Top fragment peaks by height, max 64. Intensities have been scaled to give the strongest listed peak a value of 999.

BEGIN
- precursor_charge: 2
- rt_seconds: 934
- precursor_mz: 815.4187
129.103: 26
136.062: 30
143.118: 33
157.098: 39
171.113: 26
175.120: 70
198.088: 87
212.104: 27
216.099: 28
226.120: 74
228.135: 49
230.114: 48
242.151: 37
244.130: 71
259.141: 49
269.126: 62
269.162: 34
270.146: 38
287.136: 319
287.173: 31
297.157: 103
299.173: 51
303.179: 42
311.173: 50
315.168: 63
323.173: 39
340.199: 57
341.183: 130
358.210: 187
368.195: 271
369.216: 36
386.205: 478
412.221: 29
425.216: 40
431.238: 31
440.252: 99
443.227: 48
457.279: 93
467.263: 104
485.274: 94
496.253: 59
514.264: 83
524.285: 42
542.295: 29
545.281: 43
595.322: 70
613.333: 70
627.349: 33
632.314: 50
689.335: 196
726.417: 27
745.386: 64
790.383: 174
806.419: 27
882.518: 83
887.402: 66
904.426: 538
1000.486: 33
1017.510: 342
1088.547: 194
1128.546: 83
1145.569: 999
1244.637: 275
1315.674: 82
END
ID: VGSAAVGAINTGSNQQR
Confidence: confident, 99%
Not ruled out: -
Formula: C65H112N24O25
Mass error: -0.1 ppm
Bonds covered: 15 of 16
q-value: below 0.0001
Stretches of unproven order: V1-G2
Labelled peaks: a2 at 129.103, int(AV-CO) at 143.118, b2 at 157.098, int(AV) at 171.113, y1 at 175.120, int(NT-H2O) at 198.088, int(SAA-H2O) at 212.104, int(NT) at 216.099, b3-H2O at 226.120, int(IN) at 228.135, int(SAA) at 230.114, int(AAV) at 242.151, b3 at 244.130, int(GSAA) at 287.136, a4 at 287.173, b4-H2O at 297.157, int(AIN) at 299.173, y2 at 303.179, b4 at 315.168, a5 at 358.210, b5-H2O at 368.195, b5 at 386.205, y3 at 431.238, a6 at 457.279, b6-H2O at 467.263, b6 at 485.274, b7-H2O at 524.285, b7 at 542.295, y4 at 545.281, b8-H2O at 595.322, b8 at 613.333, y5 at 632.314, y6 at 689.335, b9 at 726.417, y7 at 790.383, p-H2O 2+ at 806.419, y8-NH3 at 887.402, y8 at 904.426, y9-NH3 at 1000.486, y9 at 1017.510, y10 at 1088.547, y11-NH3 at 1128.546, y11 at 1145.569, y12 at 1244.637, y13 at 1315.674

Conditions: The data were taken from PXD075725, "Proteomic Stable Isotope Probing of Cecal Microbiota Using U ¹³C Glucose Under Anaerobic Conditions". For digestion, trypsin was used. The mass spectrometer used was Orbitrap Fusion Lumos, with HCD as the fragmentation method.